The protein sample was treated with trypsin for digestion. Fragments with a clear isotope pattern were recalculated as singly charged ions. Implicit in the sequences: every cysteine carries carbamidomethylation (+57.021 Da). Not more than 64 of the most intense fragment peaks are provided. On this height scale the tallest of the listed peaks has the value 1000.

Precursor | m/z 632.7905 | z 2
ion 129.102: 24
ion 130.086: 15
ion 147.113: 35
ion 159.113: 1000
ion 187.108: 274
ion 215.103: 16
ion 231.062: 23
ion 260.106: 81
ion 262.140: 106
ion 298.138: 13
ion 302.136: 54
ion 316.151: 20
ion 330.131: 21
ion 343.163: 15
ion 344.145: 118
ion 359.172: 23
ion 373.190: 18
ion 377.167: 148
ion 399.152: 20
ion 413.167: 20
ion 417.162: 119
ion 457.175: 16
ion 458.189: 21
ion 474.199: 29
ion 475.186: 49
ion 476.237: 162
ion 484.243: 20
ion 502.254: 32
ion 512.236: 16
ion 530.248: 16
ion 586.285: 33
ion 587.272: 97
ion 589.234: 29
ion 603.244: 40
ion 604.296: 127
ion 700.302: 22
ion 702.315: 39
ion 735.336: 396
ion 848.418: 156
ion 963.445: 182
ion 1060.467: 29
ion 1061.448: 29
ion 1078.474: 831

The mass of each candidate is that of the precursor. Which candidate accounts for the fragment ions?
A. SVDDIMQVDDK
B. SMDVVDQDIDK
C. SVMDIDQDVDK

(A)
Count the b and y ions that match: 13 for A, 2 for B and 6 for C.

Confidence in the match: confident, 99%
Interpreted peaks: 129.102 = y1-H2O | 130.086 = y1-NH3 | 147.113 = y1 | 159.113 = a2 | 187.108 = b2 | 215.103 = internal-VD | 231.062 = internal-DD | 260.106 = internal-MQ | 262.140 = y2 | 302.136 = b3 | 330.131 = internal-VDD | 343.163 = internal-QVD | 344.145 = internal-DDI | 359.172 = internal-MQV | 373.190 = internal-IMQ | 377.167 = y3 | 399.152 = b4-H2O | 417.162 = b4 | 458.189 = internal-QVDD | 474.199 = internal-MQVD | 475.186 = internal-DDIM | 476.237 = y4 | 502.254 = a5 | 512.236 = b5-H2O | 530.248 = b5 | 586.285 = y5-H2O | 587.272 = y5-NH3 | 604.296 = y5 | 735.336 = y6 | 848.418 = y7 | 963.445 = y8 | 1060.467 = y9-H2O | 1061.448 = y9-NH3 | 1078.474 = y9